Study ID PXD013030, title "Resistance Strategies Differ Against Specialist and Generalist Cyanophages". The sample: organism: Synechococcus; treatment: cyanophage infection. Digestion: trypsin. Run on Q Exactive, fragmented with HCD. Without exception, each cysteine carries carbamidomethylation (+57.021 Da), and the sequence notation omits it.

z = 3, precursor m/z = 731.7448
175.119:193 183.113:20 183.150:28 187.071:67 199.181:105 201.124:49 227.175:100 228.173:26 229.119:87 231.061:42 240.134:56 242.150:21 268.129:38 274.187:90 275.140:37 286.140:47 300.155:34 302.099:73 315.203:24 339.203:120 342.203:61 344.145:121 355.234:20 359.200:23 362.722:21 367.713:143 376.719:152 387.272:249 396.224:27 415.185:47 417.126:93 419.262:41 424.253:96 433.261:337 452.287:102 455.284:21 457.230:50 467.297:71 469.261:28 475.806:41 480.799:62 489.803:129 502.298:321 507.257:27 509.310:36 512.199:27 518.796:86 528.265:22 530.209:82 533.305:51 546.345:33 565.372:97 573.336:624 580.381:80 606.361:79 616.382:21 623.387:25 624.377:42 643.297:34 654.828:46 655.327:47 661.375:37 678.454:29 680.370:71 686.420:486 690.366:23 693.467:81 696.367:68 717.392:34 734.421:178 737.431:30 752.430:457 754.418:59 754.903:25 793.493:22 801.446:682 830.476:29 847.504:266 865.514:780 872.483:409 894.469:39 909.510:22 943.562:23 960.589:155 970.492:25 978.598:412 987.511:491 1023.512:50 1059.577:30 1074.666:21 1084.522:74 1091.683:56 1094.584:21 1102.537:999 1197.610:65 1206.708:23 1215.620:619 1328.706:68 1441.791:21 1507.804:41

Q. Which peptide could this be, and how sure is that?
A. EGVKPLQLLLDDADLADLVR 99%

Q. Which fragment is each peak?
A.
y1	175.119
b2	187.071
int LL-28	199.181
int LD-28	201.124
int LL	227.175
int VK	228.173
int LD	229.119
int DD	231.061
int LQ	242.150
b3-18	268.129
y2	274.187
b3	286.140
int ADL	300.155
int DDA	302.099
int PLQ	339.203
int LLD	342.203
int LDD	344.145
int LQL	355.234
b7-18^2	367.713
b7^2	376.719
y3	387.272
b4-18	396.224
int LDDA	415.185
int DDAD	417.126
b8-18^2	424.253
b8^2	433.261
int PLQL	452.287
int LLLD	455.284
int LLDD	457.230
int KPLQ	467.297
b9-18^2	480.799
b9^2	489.803
y4	502.298
b10^2	546.345
int PLQLL	565.372
y5	573.336
b6-18	606.361
b6	624.377
b12^2	661.375
int PLQLLL	678.454
y6	686.420
b7-18	734.421
b7	752.430
y7	801.446
b8-18	847.504
b8	865.514
y8	872.483
b9-18	960.589
y9-17	970.492
b9	978.598
y9	987.511
y10-18	1084.522
b10	1091.683
y10	1102.537
y11-18	1197.610
b11	1206.708
y11	1215.620
y12	1328.706
y13	1441.791
b14	1507.804

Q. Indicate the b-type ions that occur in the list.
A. b2, b3, b6, b7, b8, b9, b10, b11, b12 and b14.

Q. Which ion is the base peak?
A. m/z 1102.537 is labelled y10, which refers to the last 10 residues (DDADLADLVR), charge 1+.